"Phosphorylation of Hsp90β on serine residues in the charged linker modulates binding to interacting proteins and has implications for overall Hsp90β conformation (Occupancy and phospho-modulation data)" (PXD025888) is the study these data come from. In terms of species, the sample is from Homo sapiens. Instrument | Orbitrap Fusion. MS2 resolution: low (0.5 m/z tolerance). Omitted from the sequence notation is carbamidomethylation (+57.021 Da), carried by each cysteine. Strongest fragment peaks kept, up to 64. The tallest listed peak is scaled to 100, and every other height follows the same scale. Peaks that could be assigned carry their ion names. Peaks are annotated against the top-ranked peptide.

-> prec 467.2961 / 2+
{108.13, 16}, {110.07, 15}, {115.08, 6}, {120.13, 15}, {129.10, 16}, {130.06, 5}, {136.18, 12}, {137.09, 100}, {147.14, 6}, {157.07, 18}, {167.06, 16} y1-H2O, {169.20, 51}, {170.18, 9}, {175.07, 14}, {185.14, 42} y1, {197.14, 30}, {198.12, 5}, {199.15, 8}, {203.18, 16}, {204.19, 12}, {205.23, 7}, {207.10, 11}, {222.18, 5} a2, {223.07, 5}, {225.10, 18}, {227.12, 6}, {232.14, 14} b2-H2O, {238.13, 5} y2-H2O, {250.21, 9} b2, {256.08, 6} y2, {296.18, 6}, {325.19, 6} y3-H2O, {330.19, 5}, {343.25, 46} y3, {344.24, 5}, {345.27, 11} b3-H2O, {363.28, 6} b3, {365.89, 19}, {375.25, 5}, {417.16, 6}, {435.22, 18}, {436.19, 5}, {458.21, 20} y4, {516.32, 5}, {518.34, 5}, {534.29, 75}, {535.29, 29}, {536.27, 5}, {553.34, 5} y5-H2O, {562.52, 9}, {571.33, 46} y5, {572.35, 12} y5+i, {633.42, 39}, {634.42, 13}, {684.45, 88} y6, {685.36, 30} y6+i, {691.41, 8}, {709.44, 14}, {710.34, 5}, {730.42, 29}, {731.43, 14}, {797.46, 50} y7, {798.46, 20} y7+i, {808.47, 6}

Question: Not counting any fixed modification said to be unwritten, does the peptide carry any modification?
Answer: Yes, the peptide bears a heavy SILAC label on K1 and a heavy SILAC label on R8.

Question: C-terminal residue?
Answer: R, arginine.

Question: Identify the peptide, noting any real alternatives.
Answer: K[+8.0142]LILDSAR[+10.0083]
Confidence in the match: 99%
Next best: none

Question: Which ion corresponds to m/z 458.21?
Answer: It is y4 at m/z 458.21: the last 4 residues (DSAR), charge 1+.

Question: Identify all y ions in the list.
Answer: y1, y2, y3, y4, y5, y6 and y7.